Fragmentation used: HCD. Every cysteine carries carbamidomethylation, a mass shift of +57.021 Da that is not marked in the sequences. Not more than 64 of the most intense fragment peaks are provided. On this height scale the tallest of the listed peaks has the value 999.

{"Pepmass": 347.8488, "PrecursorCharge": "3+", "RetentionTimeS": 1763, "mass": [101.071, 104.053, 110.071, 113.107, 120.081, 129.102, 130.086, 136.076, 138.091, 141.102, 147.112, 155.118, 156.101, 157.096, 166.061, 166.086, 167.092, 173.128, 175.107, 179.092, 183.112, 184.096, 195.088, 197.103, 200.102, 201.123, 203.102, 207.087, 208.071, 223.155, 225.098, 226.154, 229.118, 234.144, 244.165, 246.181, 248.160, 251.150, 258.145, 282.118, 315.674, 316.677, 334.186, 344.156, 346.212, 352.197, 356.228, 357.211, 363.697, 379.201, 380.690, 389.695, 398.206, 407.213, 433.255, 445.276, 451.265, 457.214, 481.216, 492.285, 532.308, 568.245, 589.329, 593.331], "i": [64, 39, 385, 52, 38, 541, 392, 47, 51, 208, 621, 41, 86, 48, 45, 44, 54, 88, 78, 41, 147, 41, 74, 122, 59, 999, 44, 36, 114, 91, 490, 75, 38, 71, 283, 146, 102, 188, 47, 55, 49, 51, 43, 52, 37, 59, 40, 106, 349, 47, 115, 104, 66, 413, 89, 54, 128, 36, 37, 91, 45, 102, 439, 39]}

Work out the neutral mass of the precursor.
It comes to 1040.525 Da, via (m/z − 1.00728) × 3.

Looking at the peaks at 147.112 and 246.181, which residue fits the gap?
The separation is 99.069, consistent with valine (V) at residue mass 99.068.

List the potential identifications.
DLSHGSAQVK - high, 99%

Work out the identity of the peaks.
ion	m/z
y(1)	147.11
y(2)	246.18
y(4)	445.28
y(5)	532.31
y(6)	589.33
y(7)^2	363.70
y(8)^2	407.21
b(2)	229.12
y(1)-H2O	129.10
y(1)-NH3	130.09
y(3)-H2O	356.23
y(3)-NH3	357.21
y(5)-NH3^2	258.15
y(8)-H2O^2	398.21
a(2)	201.12
internal HG-CO	167.09
internal HG	195.09
internal SH-CO	197.10
internal AQ	200.10
internal SH-H2O	207.09
internal SH	225.10
internal SHG	282.12
internal GSAQ	344.16
Imm-Q	101.07
Imm-H	110.07

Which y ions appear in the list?
y1, y2, y4, y5, y6, y7 and y8.

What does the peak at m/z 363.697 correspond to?
m/z 363.697 is y(7)^2: the last 7 residues (HGSAQVK), charge 2+.

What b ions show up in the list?
b2.

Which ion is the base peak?
m/z 201.123 is due to a(2), that is, the first 2 residues (DL), charge 1+, minus CO.